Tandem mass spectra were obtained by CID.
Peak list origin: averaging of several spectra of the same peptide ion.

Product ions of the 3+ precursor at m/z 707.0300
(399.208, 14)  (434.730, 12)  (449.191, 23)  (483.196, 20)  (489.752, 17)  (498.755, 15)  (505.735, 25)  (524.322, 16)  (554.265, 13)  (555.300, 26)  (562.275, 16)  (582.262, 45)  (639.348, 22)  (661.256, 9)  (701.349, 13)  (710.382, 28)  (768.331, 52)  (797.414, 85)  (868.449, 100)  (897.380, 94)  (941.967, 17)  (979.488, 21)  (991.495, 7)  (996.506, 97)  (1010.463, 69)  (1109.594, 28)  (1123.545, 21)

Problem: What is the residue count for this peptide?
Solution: Peptide length = 18 residues.

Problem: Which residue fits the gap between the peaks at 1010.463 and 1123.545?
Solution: Between the peaks lies a gap of 113.082, matching leucine or isoleucine (L/I), for which the residue mass is 113.084.

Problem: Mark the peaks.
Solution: 524.322 -> y4 | 639.348 -> y5 | 710.382 -> y6 | 797.414 -> y7 | 399.208 -> y7++ | 868.449 -> y8 | 434.730 -> y8++ | 996.506 -> y9 | 498.755 -> y9++ | 1109.594 -> y10 | 555.300 -> y10++ | 941.967 -> y16++ | 991.495 -> y17++ | 483.196 -> b4 | 582.262 -> b5 | 768.331 -> b6 | 897.380 -> b7 | 449.191 -> b7++ | 1010.463 -> b8 | 505.735 -> b8++ | 1123.545 -> b9 | 562.275 -> b9++ | 979.488 -> y9-NH3 | 489.752 -> y9-H2O++ | 554.265 -> a5 | 701.349 -> precursor-NH3+++

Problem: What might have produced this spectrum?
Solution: HVMDVWELLQASADHVLR
Estimated confidence: high, 99%

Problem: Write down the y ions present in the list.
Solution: y4, y5, y6, y7, y8, y9, y10, y16 and y17.

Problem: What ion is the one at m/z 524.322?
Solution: m/z 524.322 is y4: the last 4 residues (HVLR), charge 1+.